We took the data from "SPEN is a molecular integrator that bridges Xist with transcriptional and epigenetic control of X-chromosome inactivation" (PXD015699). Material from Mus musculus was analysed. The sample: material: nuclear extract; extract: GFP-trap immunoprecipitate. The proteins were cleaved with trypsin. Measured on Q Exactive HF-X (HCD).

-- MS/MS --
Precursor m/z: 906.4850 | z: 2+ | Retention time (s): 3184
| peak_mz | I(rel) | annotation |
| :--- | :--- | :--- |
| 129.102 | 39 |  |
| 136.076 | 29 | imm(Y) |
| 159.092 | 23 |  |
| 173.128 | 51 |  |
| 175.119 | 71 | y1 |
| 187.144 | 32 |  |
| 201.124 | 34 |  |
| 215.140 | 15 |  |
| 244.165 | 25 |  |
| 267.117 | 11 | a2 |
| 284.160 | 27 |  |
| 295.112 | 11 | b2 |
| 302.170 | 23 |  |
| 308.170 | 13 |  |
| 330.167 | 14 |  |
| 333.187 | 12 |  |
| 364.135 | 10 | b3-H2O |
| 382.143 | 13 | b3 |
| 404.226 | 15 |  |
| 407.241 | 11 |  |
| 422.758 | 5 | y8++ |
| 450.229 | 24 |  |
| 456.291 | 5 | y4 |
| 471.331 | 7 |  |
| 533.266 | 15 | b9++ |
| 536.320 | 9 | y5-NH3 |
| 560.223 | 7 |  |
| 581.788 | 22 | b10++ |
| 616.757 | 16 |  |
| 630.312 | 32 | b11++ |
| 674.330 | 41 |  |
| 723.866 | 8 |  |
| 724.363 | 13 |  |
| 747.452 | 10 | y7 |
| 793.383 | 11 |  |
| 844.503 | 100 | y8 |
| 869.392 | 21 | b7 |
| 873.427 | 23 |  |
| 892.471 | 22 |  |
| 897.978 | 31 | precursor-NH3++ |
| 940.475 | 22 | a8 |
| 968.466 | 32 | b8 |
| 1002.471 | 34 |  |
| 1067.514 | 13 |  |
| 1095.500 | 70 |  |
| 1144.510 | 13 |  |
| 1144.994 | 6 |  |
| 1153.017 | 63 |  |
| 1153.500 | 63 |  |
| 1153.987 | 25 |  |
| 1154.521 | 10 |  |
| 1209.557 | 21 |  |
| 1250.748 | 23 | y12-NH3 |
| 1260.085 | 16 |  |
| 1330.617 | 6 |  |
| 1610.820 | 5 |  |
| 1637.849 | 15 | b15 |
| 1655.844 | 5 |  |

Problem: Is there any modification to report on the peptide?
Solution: No, none.

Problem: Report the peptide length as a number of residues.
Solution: 16 residues in total.

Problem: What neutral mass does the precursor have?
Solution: It is 1810.955 Da, since (m/z − 1.00728) × 2 gives that value.

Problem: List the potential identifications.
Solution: MYSYPARVPPPPPIAR (confident, 99%)

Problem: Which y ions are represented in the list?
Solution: y1, y4, y7 and y8.